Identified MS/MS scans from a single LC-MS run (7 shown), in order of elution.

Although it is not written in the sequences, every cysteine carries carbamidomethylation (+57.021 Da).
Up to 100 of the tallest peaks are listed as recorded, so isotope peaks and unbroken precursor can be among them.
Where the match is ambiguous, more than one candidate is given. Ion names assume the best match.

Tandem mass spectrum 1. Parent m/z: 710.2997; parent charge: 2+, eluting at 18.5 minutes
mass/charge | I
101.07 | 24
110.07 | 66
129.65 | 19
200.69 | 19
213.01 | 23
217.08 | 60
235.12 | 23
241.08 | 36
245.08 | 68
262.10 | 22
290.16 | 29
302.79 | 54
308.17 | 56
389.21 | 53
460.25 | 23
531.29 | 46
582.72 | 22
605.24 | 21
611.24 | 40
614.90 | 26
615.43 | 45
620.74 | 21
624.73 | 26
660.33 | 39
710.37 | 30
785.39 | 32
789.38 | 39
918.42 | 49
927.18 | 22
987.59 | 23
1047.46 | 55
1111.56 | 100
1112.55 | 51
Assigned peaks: [(245.08, "b2"), (217.08, "a2"), (1047.46, "y9"), (389.21, "y3"), (918.42, "y8"), (531.29, "y5"), (789.38, "y7"), (660.33, "y6"), (101.07, "Q immonium"), (460.25, "y4")]
Interpretation: DEQEEEEAANQK
Confidence: firm, 99%
Calculated mass: 1418.5797 Da
Share of listed intensity explained: 36%
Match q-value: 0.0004

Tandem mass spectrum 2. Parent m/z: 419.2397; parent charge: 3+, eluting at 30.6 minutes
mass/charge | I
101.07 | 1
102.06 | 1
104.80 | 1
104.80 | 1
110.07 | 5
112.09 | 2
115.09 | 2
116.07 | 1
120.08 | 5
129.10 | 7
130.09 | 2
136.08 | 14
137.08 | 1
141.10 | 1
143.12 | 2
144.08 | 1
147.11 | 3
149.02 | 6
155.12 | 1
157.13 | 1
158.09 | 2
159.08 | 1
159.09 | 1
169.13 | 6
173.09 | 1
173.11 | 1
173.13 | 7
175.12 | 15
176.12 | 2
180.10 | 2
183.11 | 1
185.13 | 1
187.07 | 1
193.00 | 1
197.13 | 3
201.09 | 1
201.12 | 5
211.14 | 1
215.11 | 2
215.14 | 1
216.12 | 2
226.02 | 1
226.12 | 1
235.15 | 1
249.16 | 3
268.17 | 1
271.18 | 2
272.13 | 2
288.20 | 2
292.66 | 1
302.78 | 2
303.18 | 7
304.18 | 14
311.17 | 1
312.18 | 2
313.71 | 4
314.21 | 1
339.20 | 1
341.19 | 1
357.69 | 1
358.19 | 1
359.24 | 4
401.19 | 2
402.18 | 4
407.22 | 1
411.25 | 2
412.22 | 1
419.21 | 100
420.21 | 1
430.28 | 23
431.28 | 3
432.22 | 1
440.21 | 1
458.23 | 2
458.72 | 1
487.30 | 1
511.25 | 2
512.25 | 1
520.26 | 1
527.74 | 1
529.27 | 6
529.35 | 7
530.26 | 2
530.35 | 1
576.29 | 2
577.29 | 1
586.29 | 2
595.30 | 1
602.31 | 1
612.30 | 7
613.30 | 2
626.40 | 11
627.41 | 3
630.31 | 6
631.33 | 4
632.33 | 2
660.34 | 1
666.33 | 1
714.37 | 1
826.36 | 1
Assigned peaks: [(430.28, "y4"), (175.12, "y1"), (626.40, "y6"), (529.35, "y5"), (612.30, "b6-H2O"), (529.27, "b5"), (630.31, "b6"), (313.71, "y6²⁺"), (359.24, "y3"), (431.28, "y4 M+1"), (627.41, "y6 M+1"), (158.09, "y1-NH3"), (271.18, "y2-NH3"), (176.12, "y1 M+1"), (288.20, "y2"), (112.09, "R-NH3 immonium"), (458.23, "b4"), (613.30, "b6-H2O M+1"), (511.25, "b5-H2O"), (102.06, "E immonium"), (530.35, "y5 M+1"), (183.11, "b2-NH3"), (311.17, "b3-H2O"), (314.21, "y6²⁺ M+1"), (268.17, "PVA internal"), (339.20, "PVAA internal"), (440.21, "b4-H2O")]
Interpretation: KAEEATPVAALR
Confidence: firm, 99%
Calculated mass: 1254.6932 Da
Share of listed intensity explained: 30%
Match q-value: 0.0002

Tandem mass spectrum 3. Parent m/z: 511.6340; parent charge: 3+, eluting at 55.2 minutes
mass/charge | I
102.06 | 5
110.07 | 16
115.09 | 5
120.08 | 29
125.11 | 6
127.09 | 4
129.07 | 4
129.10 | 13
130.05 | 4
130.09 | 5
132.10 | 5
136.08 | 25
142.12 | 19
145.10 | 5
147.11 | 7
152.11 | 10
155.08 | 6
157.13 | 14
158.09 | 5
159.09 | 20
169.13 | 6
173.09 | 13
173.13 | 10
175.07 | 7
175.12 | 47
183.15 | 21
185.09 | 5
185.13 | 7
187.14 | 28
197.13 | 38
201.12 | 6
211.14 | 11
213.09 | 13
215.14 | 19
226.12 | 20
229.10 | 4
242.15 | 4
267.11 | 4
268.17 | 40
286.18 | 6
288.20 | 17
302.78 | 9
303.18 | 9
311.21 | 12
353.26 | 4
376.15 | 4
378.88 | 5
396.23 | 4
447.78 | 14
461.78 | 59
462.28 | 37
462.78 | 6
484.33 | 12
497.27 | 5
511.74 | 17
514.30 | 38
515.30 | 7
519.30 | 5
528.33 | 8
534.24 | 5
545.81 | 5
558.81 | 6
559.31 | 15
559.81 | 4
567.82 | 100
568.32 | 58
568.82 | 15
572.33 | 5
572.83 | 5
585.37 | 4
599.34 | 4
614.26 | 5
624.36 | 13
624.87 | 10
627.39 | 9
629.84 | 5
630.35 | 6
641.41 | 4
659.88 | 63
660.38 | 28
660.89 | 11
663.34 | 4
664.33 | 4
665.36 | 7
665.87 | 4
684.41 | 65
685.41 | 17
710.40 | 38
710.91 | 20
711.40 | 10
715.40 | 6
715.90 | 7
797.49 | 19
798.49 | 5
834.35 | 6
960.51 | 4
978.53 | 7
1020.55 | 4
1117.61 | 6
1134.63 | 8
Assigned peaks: [(567.82, "y9²⁺"), (659.88, "y11²⁺"), (461.78, "y7²⁺"), (568.32, "y9²⁺ M+1"), (175.12, "y1"), (268.17, "b3-H2O"), (197.13, "b2-H2O"), (710.40, "y12²⁺"), (462.28, "y7²⁺ M+1"), (660.38, "y11²⁺ M+1"), (187.14, "a2"), (136.08, "Y immonium"), (183.15, "LP-CO internal"), (710.91, "y12²⁺ M+1"), (215.14, "b2"), (568.82, "y9²⁺ M+2"), (559.31, "y9-NH3²⁺"), (157.13, "AL-CO internal"), (213.09, "PD internal"), (624.36, "y10²⁺"), (173.09, "TA internal"), (484.33, "LTLR internal"), (211.14, "LP internal"), (660.89, "y11²⁺ M+2"), (624.87, "y10²⁺ M+1"), (711.40, "y12²⁺ M+2"), (1134.63, "y9"), (528.33, "y4-NH3"), (185.13, "AL internal"), (462.78, "y7²⁺ M+2"), (286.18, "b3"), (155.08, "TA-H2O internal"), (558.81, "y9-H2O²⁺"), (1117.61, "y9-NH3"), (185.09, "PD-CO internal"), (519.30, "y8²⁺"), (145.10, "TA-CO internal"), (158.09, "y1-NH3"), (1020.55, "y8-NH3"), (559.81, "y9-NH3²⁺ M+1"), (641.41, "y5-NH3"), (376.15, "PDY internal")]
Interpretation: LTALPDYTLTLRR
Confidence: firm, 99%
Calculated mass: 1531.8722 Da
Share of listed intensity explained: 60%
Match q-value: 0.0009

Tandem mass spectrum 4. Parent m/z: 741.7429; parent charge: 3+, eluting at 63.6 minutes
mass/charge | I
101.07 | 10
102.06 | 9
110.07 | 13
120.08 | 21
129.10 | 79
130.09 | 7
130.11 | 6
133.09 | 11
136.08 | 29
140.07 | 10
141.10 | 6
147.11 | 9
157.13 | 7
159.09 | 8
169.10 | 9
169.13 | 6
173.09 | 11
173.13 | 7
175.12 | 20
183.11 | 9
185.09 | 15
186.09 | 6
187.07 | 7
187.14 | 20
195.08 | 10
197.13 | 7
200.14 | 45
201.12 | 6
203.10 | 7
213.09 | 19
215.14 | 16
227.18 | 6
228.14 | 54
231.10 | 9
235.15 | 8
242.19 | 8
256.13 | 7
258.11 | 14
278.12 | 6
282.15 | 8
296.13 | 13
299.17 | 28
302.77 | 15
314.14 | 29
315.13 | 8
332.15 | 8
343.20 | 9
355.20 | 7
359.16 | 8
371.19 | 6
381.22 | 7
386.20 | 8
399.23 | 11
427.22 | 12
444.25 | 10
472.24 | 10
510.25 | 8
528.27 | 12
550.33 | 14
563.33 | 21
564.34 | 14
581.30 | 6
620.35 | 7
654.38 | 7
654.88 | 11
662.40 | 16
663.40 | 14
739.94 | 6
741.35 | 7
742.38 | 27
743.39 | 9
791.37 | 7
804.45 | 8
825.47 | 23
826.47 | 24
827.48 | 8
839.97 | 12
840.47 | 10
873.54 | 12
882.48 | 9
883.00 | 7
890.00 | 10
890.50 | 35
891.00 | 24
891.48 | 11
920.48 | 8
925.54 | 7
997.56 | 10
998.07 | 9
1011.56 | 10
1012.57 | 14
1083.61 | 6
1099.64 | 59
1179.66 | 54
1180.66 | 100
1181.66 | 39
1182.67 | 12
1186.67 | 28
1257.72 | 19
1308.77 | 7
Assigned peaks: [(1179.66, "y10"), (314.14, "b3-H2O"), (136.08, "Y immonium"), (826.47, "y6 M+1"), (825.47, "y6"), (120.08, "F immonium"), (563.33, "y4"), (175.12, "y1"), (213.09, "b2-H2O"), (662.40, "y5"), (564.34, "y4 M+1"), (663.40, "y5 M+1"), (258.11, "AEG internal"), (427.22, "b4-H2O"), (528.27, "b5-H2O"), (654.88, "y11²⁺ M+1"), (1011.56, "y8"), (890.00, "y16²⁺"), (101.07, "Q immonium"), (102.06, "a1"), (231.10, "b2"), (332.15, "b3"), (359.16, "TAEG internal"), (827.48, "y6 M+2"), (203.10, "a2"), (654.38, "y11²⁺"), (355.20, "PASV internal"), (256.13, "PAS internal"), (371.19, "AEGL internal")]
Interpretation: ETTITAEGLKPASVYVFQIR
Confidence: firm, 99%
Calculated mass: 2222.1947 Da
Share of listed intensity explained: 29%
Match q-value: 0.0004

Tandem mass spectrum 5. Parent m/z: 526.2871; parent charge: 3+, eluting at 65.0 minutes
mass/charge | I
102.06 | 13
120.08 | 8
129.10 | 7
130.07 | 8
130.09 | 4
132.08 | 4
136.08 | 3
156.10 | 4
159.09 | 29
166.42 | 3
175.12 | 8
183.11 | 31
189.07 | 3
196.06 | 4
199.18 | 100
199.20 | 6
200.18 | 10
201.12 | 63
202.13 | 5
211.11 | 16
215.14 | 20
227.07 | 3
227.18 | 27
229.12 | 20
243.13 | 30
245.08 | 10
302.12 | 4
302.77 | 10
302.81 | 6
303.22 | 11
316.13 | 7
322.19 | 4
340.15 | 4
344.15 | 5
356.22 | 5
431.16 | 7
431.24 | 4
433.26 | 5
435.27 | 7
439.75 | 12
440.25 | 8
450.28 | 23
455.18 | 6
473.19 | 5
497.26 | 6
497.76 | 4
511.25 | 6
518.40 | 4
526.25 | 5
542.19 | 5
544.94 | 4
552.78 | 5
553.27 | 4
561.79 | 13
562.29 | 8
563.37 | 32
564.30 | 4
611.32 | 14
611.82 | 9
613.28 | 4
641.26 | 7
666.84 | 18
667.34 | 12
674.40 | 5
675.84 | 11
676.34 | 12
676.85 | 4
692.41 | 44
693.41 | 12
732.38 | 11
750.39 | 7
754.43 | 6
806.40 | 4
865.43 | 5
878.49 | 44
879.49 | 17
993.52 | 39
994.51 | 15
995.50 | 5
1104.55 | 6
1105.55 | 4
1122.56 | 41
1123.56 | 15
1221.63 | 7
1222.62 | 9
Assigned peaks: [(199.18, "a2"), (201.12, "EV-CO internal"), (878.49, "y6"), (692.41, "y5"), (1122.56, "y8"), (993.52, "y7"), (563.37, "y4"), (243.13, "IE internal"), (159.09, "W immonium"), (227.18, "b2"), (450.28, "y3"), (229.12, "EV internal"), (215.14, "IE-CO internal"), (666.84, "y10-H2O²⁺"), (879.49, "y6 M+1"), (211.11, "EV-H2O internal"), (1123.56, "y8 M+1"), (994.51, "y7 M+1"), (611.32, "y9²⁺"), (102.06, "E immonium"), (561.79, "y8²⁺"), (439.75, "y6²⁺"), (693.41, "y5 M+1"), (676.34, "y10²⁺ M+1"), (667.34, "y10-H2O²⁺ M+1"), (675.84, "y10²⁺"), (303.22, "y2"), (732.38, "y11²⁺"), (245.08, "ED internal"), (200.18, "a2 M+1"), (1222.62, "y9 M+1"), (611.82, "y9²⁺ M+1"), (440.25, "y6²⁺ M+1"), (120.08, "F immonium"), (562.29, "y8²⁺ M+1"), (1221.63, "y9"), (316.13, "WE internal"), (431.16, "EDW internal"), (129.10, "y1-H2O"), (497.26, "y7²⁺"), (1104.55, "y8-H2O"), (674.40, "y5-H2O"), (433.26, "y3-NH3"), (344.15, "VED internal"), (552.78, "y8-H2O²⁺"), (473.19, "EVED internal"), (202.13, "EV-CO internal M+1"), (356.22, "b3"), (497.76, "y7²⁺ M+1"), (676.85, "y10²⁺ M+2"), (431.24, "y6-NH3²⁺"), (553.27, "y8-NH3²⁺"), (130.09, "y1-NH3"), (227.07, "ED-H2O internal")]
Interpretation: IIEVEDWEIFRK
Confidence: firm, 99%
Calculated mass: 1575.8297 Da
Share of listed intensity explained: 83%
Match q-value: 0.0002

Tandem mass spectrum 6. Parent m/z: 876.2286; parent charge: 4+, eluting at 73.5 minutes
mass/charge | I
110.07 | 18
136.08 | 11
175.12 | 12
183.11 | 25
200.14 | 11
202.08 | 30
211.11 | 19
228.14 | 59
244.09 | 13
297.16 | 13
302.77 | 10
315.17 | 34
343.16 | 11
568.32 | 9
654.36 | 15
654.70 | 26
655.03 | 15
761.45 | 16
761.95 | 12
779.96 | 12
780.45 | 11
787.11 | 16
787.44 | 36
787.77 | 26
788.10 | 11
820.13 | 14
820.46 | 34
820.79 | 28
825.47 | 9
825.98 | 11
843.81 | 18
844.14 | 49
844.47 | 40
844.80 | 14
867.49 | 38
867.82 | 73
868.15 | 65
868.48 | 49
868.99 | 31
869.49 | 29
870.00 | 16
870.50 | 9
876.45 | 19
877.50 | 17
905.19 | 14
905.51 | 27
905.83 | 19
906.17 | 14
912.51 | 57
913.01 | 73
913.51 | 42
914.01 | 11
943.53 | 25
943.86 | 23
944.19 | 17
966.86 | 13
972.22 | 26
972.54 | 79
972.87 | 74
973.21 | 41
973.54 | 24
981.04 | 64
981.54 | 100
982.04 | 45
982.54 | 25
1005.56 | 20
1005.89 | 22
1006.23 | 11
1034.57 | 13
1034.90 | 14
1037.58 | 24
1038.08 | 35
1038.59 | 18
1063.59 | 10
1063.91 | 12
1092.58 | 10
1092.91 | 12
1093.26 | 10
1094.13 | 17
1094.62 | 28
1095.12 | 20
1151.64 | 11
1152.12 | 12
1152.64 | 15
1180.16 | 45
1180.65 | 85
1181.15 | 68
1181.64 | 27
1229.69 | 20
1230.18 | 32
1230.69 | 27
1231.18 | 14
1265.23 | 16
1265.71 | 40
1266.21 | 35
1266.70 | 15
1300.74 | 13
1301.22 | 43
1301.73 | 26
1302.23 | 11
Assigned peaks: [(981.54, "y20²⁺ M+1"), (972.54, "y20-NH3²⁺"), (913.01, "y19²⁺ M+1"), (981.04, "y20²⁺"), (228.14, "b2"), (912.51, "y19²⁺"), (844.14, "y26³⁺ M+1"), (982.04, "y20²⁺ M+2"), (1180.16, "y24²⁺"), (913.51, "y19²⁺ M+2"), (844.47, "y26³⁺ M+2"), (867.49, "y27³⁺"), (787.44, "y24³⁺ M+1"), (1038.08, "y21²⁺ M+1"), (820.46, "y8-NH3"), (315.17, "b3"), (1094.62, "y22²⁺ M+1"), (787.77, "y24³⁺ M+2"), (972.22, "y30³⁺"), (654.70, "y20³⁺ M+1"), (982.54, "y20²⁺ M+3"), (1037.58, "y21²⁺"), (1229.69, "y25²⁺"), (1095.12, "y22²⁺ M+2"), (211.11, "b2-NH3"), (1038.59, "y21²⁺ M+2"), (110.07, "H immonium"), (843.81, "y26³⁺"), (1094.13, "y22²⁺"), (787.11, "y24³⁺"), (1265.23, "y26²⁺"), (761.45, "y16²⁺"), (654.36, "y20³⁺"), (655.03, "y20³⁺ M+2"), (844.80, "y26³⁺ M+3"), (820.13, "y25³⁺"), (905.19, "y28³⁺"), (297.16, "b3-H2O"), (1300.74, "y27²⁺"), (761.95, "y16²⁺ M+1"), (175.12, "y1"), (914.01, "y19²⁺ M+3"), (200.14, "a2"), (1151.64, "y23²⁺"), (343.16, "AVGD internal"), (788.10, "y24³⁺ M+3"), (825.98, "y17²⁺ M+1"), (568.32, "y6"), (825.47, "y17²⁺")]
Interpretation: LNSSSVSNLAAVGDLLHSSQASLTAALGLRPAPAGR
Confidence: firm, 99%
Calculated mass: 3500.8699 Da
Share of listed intensity explained: 51%
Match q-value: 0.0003

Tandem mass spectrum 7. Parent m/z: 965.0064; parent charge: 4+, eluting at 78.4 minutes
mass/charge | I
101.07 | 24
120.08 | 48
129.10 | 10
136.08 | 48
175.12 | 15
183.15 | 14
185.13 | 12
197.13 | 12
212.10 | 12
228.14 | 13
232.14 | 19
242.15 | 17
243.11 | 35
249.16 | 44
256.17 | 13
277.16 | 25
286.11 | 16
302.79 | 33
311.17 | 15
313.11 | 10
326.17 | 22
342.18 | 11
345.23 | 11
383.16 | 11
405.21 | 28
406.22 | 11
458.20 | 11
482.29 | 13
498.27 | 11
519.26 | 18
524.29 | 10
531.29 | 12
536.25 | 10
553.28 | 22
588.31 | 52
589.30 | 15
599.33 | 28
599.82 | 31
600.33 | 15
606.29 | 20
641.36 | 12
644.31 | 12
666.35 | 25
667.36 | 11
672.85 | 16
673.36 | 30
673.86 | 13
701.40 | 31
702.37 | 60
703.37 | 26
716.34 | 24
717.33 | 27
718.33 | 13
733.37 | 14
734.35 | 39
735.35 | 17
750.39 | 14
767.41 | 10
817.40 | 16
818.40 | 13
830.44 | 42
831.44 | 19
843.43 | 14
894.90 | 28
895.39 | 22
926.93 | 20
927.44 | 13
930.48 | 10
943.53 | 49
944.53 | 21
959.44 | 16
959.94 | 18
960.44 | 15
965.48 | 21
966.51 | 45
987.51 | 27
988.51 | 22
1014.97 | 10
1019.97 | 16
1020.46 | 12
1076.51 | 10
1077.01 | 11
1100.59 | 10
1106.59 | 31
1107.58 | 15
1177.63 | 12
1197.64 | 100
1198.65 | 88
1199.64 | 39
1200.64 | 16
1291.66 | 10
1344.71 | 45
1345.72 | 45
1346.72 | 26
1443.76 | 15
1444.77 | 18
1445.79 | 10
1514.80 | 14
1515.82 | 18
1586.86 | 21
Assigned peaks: [(1197.64, "y11"), (1198.65, "y11 M+1"), (702.37, "y6"), (136.08, "Y immonium"), (120.08, "F immonium"), (1344.71, "y12"), (1345.72, "y12 M+1"), (249.16, "a2"), (734.35, "b6"), (1199.64, "y11 M+2"), (599.33, "y11²⁺"), (405.21, "b3"), (717.33, "b6-NH3"), (987.51, "y9"), (1346.72, "y12 M+2"), (703.37, "y6 M+1"), (277.16, "b2"), (101.07, "Q immonium"), (716.34, "b6-H2O"), (988.51, "y9 M+1"), (553.28, "PNLNN internal"), (606.29, "b5"), (232.14, "y2"), (1444.77, "y13 M+1"), (519.26, "b4"), (242.15, "AAV internal"), (735.35, "b6 M+1"), (1200.64, "y11 M+3"), (817.40, "y7"), (672.85, "y12²⁺"), (1443.76, "y13"), (175.12, "y1"), (1514.80, "y14"), (482.29, "y4"), (718.33, "b6-NH3 M+1"), (256.17, "ALA internal"), (818.40, "y7 M+1"), (228.14, "AVG internal"), (345.23, "y3"), (342.18, "NLN internal"), (458.20, "QNSQ internal"), (406.22, "b3 M+1"), (1100.59, "y10"), (930.48, "y8")]
Interpretation: YIQNSQPNLNNLTAVGCSLALAAVFPLGLDGYHIGR
Confidence: firm, 99%
Calculated mass: 3855.9730 Da
Share of listed intensity explained: 53%
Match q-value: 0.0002

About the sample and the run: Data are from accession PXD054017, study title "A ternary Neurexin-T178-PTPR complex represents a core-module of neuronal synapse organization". Organisms in this study: Mus musculus and Rattus norvegicus. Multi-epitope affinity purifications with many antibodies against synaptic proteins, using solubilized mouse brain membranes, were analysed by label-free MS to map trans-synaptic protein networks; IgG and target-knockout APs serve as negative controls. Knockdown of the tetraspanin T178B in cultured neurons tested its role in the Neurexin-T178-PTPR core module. Brain or neuron membrane fractions solubilized in CL-91, affinity-purified, run briefly on SDS-PAGE, lanes cut in two sections, in-gel trypsin digest; nanoLC C18, acetic acid/acetonitrile gradient, Orbitrap Elite (CID top10) or Q Exactive HF-X (HCD top25), positive mode. Proteolysis was carried out with trypsin. Fragmentation by HCD.